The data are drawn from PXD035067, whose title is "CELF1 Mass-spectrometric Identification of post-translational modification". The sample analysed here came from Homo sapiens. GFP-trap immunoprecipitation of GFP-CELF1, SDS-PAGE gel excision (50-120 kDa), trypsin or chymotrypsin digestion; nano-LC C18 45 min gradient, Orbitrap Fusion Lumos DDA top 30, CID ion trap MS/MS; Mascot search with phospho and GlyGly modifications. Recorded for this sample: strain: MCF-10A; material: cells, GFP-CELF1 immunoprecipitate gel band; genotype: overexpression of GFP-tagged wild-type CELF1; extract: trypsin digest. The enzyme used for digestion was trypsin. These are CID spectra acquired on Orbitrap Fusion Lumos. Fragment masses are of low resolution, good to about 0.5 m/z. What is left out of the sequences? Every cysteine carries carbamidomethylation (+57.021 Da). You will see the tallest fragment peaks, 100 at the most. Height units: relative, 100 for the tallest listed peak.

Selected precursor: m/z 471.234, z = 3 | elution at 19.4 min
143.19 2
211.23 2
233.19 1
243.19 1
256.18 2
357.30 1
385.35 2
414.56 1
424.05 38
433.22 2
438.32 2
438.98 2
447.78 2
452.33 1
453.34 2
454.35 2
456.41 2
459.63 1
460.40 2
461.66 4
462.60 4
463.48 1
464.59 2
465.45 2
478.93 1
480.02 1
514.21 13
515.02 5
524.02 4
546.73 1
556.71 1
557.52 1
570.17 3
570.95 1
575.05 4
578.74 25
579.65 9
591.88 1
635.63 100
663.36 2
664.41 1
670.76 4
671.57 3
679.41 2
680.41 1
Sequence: AALEAQN[+0.9840]ALHNMK
Estimated confidence: 50%
Runners-up: AALEAQNALHN[+0.9840]MK (30%); AALEAQ[+0.9840]NALHNMK (10%)
Organism: Homo sapiens
Peak labels, taking the likeliest candidate:
256.18 b3
385.35 b4
424.05 y11+++
438.32 b5-H2O
456.41 b5
514.21 y9++
578.74 y10++
635.63 y11++